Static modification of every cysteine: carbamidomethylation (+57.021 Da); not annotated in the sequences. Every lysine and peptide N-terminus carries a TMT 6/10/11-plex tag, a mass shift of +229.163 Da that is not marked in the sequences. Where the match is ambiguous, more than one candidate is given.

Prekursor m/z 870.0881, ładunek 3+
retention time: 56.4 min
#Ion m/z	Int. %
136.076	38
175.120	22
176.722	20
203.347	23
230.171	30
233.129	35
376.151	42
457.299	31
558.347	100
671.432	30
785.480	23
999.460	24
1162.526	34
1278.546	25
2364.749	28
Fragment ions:
mz,ion
175.120,y1
999.460,y8
1162.526,y9
457.299,b2
558.347,b3
671.432,b4
785.480,b5
376.151,int PYD
136.076,imm(Y)
230.171,intact tag
Call: INTLNQGTPYDYSSVMQYER [0.90]
Molecular formula: C111[13C]4H175N28[15N]O38S; Calculated mass: 2607.2478 Da; Explained intensity: 74%; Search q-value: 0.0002; Protein match: Metalloendopeptidase (c6ast3, A0AB32TRG5); Species: Danio rerio; Precursor neutral mass: 2607.242 Da; Order not shown by the fragments: I1-N2, Q6-D11, S13-E19

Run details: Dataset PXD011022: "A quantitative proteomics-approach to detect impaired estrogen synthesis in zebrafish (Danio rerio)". The sample under study is from Danio rerio. Recorded for this sample: material: testis; time: 21 days exposure. The sample was digested using trypsin. Acquisition instrument: Q Exactive.